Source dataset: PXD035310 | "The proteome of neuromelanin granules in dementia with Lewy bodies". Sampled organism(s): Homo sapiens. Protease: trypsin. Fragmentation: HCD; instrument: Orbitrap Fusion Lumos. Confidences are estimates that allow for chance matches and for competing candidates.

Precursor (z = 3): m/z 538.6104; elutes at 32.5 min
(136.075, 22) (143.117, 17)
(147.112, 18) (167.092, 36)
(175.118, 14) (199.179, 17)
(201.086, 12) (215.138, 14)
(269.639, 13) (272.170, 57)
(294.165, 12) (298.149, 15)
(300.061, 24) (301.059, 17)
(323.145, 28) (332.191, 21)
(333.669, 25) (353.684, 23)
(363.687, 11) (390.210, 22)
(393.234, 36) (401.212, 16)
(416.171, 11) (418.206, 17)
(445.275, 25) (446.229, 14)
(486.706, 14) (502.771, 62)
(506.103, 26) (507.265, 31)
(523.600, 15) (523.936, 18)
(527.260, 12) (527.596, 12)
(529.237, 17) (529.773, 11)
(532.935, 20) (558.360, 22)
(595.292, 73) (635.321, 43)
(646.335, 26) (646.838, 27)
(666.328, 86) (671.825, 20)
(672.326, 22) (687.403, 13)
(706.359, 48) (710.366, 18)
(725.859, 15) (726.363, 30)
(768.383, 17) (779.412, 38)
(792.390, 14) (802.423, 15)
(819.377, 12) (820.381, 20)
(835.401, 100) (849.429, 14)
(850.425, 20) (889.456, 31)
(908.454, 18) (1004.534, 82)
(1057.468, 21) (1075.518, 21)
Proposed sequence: H(cam)QALQAEIAGHEPR, 0.55 or (cam)-HQALQAEIAGHEPR, 0.30
The site of the modification is ambiguous.
Protein match: Spectrin alpha chain, non-erythrocytic 1 (SPTAN1, Q13813) | Taxon: Homo sapiens
Assigned peaks (first sequence): 835.401 (b7); 666.328 (y6); 595.292 (y5); 272.170 (y2); 706.359 (b6); 635.321 (b5); 779.412 (y7); 167.092 (a1); 507.265 (b4); 323.145 (b2); 646.838 (y12++ M+1); 646.335 (y12++); 333.669 (y6++); 353.684 (b6++); 672.326 (b12++ M+1); 390.210 (y7++); 671.825 (b12++); 532.935 (p-NH3+++); 908.454 (y8); 710.366 (y13++); 418.206 (b7++); 401.212 (y3); 298.149 (y5++); 175.118 (y1); 269.639 (y4++); 201.086 (internal-AE); 529.773 (b10-H2O++)